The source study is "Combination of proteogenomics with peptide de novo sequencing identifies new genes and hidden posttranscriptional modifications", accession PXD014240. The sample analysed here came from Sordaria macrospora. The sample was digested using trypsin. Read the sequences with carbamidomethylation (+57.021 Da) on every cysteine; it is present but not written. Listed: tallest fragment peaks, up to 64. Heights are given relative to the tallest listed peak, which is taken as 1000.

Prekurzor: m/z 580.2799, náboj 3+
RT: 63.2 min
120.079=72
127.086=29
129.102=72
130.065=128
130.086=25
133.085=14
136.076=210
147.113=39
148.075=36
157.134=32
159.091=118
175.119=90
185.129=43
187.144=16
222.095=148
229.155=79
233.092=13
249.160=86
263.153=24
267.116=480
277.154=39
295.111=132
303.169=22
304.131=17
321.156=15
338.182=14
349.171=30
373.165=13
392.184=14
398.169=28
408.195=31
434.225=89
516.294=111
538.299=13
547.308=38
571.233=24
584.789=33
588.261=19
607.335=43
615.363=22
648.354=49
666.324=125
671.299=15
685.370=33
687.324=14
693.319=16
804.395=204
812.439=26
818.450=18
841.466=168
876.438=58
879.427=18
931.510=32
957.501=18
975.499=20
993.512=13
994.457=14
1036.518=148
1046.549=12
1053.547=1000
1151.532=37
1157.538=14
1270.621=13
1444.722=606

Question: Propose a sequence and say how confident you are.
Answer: MYLYDPDRFSLYR
Chance of being right: 0.99

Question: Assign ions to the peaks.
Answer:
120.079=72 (Imm-F)
127.086=29 (?)
129.102=72 (?)
130.065=128 (?)
130.086=25 (?)
133.085=14 (?)
136.076=210 (Imm-Y)
147.113=39 (?)
148.075=36 (?)
157.134=32 (?)
159.091=118 (?)
175.119=90 (y1)
185.129=43 (?)
187.144=16 (?)
222.095=148 (?)
229.155=79 (?)
233.092=13 (?)
249.160=86 (internal-YL-CO)
263.153=24 (?)
267.116=480 (a2)
277.154=39 (internal-YL)
295.111=132 (b2)
303.169=22 (?)
304.131=17 (?)
321.156=15 (y2-NH3)
338.182=14 (y2)
349.171=30 (?)
373.165=13 (?)
392.184=14 (internal-LYD)
398.169=28 (?)
408.195=31 (b3)
434.225=89 (?)
516.294=111 (?)
538.299=13 (y4)
547.308=38 (?)
571.233=24 (?)
584.789=33 (y9 2+)
588.261=19 (?)
607.335=43 (?)
615.363=22 (?)
648.354=49 (?)
666.324=125 (y10 2+)
671.299=15 (?)
685.370=33 (y5)
687.324=14 (?)
693.319=16 (?)
804.395=204 (y12 2+)
812.439=26 (?)
818.450=18 (?)
841.466=168 (y6)
876.438=58 (?)
879.427=18 (?)
931.510=32 (?)
957.501=18 (?)
975.499=20 (?)
993.512=13 (?)
994.457=14 (?)
1036.518=148 (y8-NH3)
1046.549=12 (?)
1053.547=1000 (y8)
1151.532=37 (?)
1157.538=14 (?)
1270.621=13 (?)
1444.722=606 (y11)

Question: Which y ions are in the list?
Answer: y1, y2, y4, y5, y6, y8, y9, y10, y11 and y12.

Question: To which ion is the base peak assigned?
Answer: The identity of the m/z 1053.547 peak is y8: the last 8 residues (PDRFSLYR), charge 1+.

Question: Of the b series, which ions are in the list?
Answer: b2 and b3.